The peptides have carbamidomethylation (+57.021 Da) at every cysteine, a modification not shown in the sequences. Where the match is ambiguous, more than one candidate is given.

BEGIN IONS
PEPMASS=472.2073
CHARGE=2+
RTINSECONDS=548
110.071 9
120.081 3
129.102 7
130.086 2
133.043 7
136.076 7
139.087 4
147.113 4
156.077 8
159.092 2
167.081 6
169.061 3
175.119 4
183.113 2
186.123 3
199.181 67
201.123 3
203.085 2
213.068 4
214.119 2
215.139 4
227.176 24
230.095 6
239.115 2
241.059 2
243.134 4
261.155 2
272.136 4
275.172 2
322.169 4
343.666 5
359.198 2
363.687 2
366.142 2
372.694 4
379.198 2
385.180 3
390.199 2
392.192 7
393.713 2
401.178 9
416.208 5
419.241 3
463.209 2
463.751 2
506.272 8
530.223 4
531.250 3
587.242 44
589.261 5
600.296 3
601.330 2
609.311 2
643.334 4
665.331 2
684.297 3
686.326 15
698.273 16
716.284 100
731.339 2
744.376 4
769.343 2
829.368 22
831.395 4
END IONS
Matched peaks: [(156.08, "y1 +H"), (385.18, "y3 +TQ"), (686.33, "y6 +PGF"), (343.67, "y6^2+"), (392.19, "y7^2+ +P"), (133.04, "a1"), (230.10, "a2"), (463.21, "p-H2O^2+"), (110.07, "imm. H"), (120.08, "imm. F")]
Putative peptide: CPPGFTQH (likely, 75%) / anything else (long shot, 25%)
Neutral mass: 942.400 Da

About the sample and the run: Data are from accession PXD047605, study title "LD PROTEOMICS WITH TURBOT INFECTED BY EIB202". This sample is of Scophthalmus maximus origin. Sample details: material: liver lipid droplets; time: 48 hours post-injection; treatment: PBS injection (control). Enzyme: trypsin. Instrument: Q Exactive HF; fragmentation: HCD.